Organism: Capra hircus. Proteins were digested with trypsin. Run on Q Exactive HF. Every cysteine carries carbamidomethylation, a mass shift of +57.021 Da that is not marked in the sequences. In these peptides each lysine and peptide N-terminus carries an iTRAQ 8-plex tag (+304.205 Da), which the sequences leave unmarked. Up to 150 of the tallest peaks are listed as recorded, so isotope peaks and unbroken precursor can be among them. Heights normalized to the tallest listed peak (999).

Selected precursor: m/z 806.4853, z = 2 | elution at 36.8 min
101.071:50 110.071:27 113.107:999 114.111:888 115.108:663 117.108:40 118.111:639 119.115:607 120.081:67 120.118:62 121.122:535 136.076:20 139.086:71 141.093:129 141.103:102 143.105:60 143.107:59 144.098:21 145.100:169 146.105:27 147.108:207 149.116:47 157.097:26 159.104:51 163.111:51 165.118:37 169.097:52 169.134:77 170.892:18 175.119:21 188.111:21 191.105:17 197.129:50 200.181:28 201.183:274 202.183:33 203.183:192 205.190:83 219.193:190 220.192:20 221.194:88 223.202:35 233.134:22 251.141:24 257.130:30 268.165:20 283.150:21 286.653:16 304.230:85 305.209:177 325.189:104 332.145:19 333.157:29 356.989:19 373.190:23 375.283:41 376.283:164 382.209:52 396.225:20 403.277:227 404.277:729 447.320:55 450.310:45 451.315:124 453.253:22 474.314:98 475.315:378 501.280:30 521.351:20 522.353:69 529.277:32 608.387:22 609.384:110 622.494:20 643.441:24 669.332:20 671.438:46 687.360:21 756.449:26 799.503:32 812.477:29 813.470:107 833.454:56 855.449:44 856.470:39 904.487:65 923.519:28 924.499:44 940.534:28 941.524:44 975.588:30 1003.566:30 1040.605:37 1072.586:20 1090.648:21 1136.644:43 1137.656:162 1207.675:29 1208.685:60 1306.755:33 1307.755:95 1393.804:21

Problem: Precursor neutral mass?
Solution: The value is 1610.956 Da, the product of (m/z − 1.00728) and 2.

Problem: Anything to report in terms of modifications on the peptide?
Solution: No.

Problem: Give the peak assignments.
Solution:
reporter ion: 113.107
reporter ion: 114.111
b1: 404.277
reporter ion: 115.108
reporter ion: 118.111
reporter ion: 119.115
reporter ion: 121.122
b2: 475.315
cleaved tag: 305.209
a1: 376.283
y8: 1137.656
y1: 451.315
y3: 609.384
y5: 813.470
y2: 522.353
reporter ion: 120.118
y9: 1208.685
a2: 447.320
int(PVQG): 382.209
immonium Q: 101.071
b4: 671.438
y6-NH3: 924.499
y6: 941.524
reporter ion: 117.108
y7: 1040.605
b5: 799.503
int(PVQGF): 529.277
b7: 1003.566
a7: 975.588
y6-H2O: 923.519
y4: 756.449
a4: 643.441
b8-H2O: 1072.586
int(APV): 268.165
int(APVQ): 396.225

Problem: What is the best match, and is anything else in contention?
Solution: VAPVQGFSAK
Estimated confidence: 0.99
Alternative assignments: none close

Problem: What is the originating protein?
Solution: Cytochrome c oxidase subunit 4 (LOC102188434, A0A452EEG7), residues 150 to 159.